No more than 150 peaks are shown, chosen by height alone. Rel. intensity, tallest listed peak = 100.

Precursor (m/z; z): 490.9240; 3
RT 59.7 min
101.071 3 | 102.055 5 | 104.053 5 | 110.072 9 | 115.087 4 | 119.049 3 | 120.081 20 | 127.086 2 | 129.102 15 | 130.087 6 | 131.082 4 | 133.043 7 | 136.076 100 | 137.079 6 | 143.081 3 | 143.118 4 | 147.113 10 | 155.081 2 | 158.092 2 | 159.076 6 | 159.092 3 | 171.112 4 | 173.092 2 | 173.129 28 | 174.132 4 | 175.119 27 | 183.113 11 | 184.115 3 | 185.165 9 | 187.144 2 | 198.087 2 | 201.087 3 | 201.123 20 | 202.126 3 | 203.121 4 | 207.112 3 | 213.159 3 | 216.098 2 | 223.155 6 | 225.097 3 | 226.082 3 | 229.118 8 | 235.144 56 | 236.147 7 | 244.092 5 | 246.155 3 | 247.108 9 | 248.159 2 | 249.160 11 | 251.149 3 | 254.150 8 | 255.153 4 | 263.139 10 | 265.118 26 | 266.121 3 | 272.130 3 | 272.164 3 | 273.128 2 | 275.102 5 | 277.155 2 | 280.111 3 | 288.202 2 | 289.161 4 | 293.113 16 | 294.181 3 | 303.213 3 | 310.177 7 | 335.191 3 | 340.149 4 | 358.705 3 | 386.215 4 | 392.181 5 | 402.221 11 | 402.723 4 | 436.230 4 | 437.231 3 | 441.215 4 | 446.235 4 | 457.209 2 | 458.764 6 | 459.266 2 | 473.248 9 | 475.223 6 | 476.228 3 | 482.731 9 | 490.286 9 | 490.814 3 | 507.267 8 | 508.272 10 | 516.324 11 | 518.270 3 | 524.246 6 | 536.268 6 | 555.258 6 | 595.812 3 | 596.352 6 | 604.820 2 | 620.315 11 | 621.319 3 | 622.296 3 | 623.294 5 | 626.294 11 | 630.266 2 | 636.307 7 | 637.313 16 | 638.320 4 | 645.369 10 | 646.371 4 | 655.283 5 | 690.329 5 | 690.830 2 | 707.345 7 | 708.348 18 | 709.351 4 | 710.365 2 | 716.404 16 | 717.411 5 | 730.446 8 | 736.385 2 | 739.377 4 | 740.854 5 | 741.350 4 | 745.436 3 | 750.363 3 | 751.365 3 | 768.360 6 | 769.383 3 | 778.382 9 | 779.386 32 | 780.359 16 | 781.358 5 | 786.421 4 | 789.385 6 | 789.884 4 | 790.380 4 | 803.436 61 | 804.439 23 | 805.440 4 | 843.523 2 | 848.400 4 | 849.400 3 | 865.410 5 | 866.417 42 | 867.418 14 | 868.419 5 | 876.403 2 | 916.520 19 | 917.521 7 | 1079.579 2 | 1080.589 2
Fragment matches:
175.119,y1 +R
303.213,y2 +K
516.324,y4 +NV
645.369,y5 +E
716.404,y6 +A
358.705,y6²⁺
803.436,y7 +S
402.221,y7²⁺
916.520,y8 +I
458.764,y8²⁺
1079.579,y9 +Y
604.820,y10²⁺ +E
263.139,b2 +YV
392.181,b3 +E
158.092,y1-NH3
595.812,y10-H2O²⁺
235.144,a2
102.055,E immonium
136.076,Y immonium
137.079,Y immonium M+1
236.147,a2 M+1
402.723,y7²⁺ M+1
459.266,y8²⁺ M+1
646.371,y5 M+1
717.411,y6 M+1
804.439,y7 M+1
805.440,y7 M+2
917.521,y8 M+1
1080.589,y9 M+1
Leading candidate: YVEYISAENVKR
Probability: 99%
Modifications: none
Elemental formula: C66H103N17O21
Precursor mass error: -0.9 ppm
Share of listed intensity explained: 35%
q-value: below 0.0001
Precursor neutral mass: 1469.750 Da

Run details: The biological source of the sample is Dreissena rostriformis bugensis. Quagga mussels (Dreissena bugensis) were exposed for nine days to microplastic particles of polyamide, polyethylene terephthalate, polystyrene or polylactic acid, or to ground mussel shell as a natural particle control. Behaviour, antioxidant enzyme activity and the digestive gland proteome were compared between exposure groups. Digestion: trypsin. Instrument used: Q Exactive HF-X.